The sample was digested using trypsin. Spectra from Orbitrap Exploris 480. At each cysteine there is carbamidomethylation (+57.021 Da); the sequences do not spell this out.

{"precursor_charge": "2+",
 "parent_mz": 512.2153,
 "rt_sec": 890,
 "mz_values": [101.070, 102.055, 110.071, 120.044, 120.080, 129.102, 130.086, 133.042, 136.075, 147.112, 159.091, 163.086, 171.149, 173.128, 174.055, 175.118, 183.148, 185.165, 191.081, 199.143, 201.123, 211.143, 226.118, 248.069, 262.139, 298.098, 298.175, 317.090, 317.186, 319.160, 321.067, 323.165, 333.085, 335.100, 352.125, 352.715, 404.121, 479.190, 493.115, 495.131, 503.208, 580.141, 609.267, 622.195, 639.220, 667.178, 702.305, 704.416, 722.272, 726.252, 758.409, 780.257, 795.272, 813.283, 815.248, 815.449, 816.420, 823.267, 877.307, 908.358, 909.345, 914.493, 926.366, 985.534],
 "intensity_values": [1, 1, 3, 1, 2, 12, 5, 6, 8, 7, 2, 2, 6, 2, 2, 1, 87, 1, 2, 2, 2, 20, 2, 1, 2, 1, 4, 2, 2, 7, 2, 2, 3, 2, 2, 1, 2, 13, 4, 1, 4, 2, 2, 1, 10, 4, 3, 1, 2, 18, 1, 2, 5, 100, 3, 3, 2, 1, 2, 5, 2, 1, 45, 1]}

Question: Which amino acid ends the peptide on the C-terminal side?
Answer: Lysine, symbol K.

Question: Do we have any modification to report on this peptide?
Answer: No modification to report.

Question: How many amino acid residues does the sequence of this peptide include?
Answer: 9 residues.

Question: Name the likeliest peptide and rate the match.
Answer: {"PLSSCCGDK": 0.99}

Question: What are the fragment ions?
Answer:
| m/z | ion |
|---|---|
| 813.28 | y(7) |
| 183.15 | a(2) |
| 926.37 | y(8) |
| 211.14 | b(2) |
| 726.25 | y(6) |
| 479.19 | y(4) |
| 129.10 | y(1)-18 |
| 639.22 | y(5) |
| 147.11 | y(1) |
| 319.16 | y(3) |
| 133.04 | imm(C(cam)) |
| 908.36 | y(8)-18 |
| 795.27 | y(7)-18 |
| 130.09 | y(1)-17 |
| 493.12 | internal CCGD |
| 298.18 | b(3) |
| 503.21 | parent-18^2 |
| 333.09 | internal CGD |
| 317.09 | internal SSC-18 |
| 909.35 | y(8)-17 |
| 262.14 | y(2) |
| 201.12 | internal LS |
| 173.13 | internal LS-28 |
| 321.07 | internal CC |
| 335.10 | internal SSC |
| 877.31 | b(8) |
| 622.20 | y(5)-17 |
| 495.13 | internal SSCC |
| 248.07 | internal SC |

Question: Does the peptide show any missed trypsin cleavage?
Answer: Zero.

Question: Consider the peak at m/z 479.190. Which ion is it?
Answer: m/z 479.190 corresponds to y(4), i.e. the last 4 residues (CGDK), charge 1+.

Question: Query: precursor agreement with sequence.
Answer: -0.1 ppm, based on a calculated m/z of 512.2153.